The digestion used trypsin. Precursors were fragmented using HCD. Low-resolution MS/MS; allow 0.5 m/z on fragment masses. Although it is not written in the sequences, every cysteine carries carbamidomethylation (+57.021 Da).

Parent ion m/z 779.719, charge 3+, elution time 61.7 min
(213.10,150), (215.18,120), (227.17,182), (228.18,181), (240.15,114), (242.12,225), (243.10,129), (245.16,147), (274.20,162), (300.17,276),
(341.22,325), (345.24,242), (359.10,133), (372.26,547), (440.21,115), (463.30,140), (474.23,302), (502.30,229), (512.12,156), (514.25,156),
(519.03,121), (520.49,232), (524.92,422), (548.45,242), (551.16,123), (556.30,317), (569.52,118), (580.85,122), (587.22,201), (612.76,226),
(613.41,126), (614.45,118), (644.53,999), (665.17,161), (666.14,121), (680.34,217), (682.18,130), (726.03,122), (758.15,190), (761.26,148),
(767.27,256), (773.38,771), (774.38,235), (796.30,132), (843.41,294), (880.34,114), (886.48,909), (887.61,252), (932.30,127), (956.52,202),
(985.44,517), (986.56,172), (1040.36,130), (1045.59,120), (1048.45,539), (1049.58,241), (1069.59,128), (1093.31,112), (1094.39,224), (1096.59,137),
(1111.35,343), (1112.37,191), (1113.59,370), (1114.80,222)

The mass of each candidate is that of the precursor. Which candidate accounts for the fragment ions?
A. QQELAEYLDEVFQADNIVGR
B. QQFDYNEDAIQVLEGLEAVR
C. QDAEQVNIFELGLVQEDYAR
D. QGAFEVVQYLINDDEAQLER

B, sequence QQFDYNEDAIQVLEGLEAVR. Matching the b and y ions to the spectrum gives 2 for A, 15 for B, 2 for C and 0 for D.

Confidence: confident
Fragment assignments: {"y(2)": 274.20, "y(3)": 345.24, "y(4)": 474.23, "b(9)++": 556.30, "y(5)": 587.22, "b(10)++": 612.76, "y(6)": 644.53, "b(5)": 682.18, "y(7)": 773.38, "y(7) isotope": 774.38, "b(6)": 796.30, "y(8)": 886.48, "y(8) isotope": 887.61, "y(9)": 985.44, "y(9) isotope": 986.56, "b(8)": 1040.36, "b(9)-NH3": 1094.39, "b(9)": 1111.35, "b(9) isotope": 1112.37, "y(10)": 1113.59}